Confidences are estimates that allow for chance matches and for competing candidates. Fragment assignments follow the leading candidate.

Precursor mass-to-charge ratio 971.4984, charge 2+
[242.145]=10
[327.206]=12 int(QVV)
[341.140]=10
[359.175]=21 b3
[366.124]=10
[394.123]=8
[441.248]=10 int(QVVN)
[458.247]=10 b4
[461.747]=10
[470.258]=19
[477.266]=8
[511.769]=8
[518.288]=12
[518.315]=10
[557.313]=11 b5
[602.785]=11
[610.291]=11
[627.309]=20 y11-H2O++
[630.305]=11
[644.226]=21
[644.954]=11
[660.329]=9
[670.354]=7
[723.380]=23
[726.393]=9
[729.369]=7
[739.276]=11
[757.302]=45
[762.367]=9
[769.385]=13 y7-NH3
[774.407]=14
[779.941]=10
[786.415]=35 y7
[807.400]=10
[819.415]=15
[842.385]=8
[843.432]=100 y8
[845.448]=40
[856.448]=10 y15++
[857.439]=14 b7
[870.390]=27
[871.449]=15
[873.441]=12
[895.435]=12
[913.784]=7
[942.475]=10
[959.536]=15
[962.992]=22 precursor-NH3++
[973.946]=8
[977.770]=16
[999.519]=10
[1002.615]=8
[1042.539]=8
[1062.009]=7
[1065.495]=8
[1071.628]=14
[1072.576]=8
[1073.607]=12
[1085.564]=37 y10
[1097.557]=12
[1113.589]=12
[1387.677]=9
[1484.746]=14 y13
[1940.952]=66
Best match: VMQVVNWLEGPGSEQLR (confidence 90%)
Modified residues: none
Chemical formula: C85H136N24O26S
Monoisotopic mass: 1940.9778 Da
Error: +2.3 ppm
Bond coverage: 7 of 16
From protein: SEC14 domain and spectrin repeat-containing protein 1 (SESTD1, Q86VW0)
Location: 281-297
Precursor neutral mass: 1940.982 Da
Residues whose order the peaks leave open: V1-M2, N6-W7, L8-E9, P11-R17

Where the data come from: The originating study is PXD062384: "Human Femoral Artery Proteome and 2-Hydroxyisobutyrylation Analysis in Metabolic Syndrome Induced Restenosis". This sample is of Homo sapiens origin. Protease: trypsin. Instrument = timsTOF Pro. These are deconvoluted peaks, so an ion of higher charge, the precursor included, can appear at its 1+ m/z.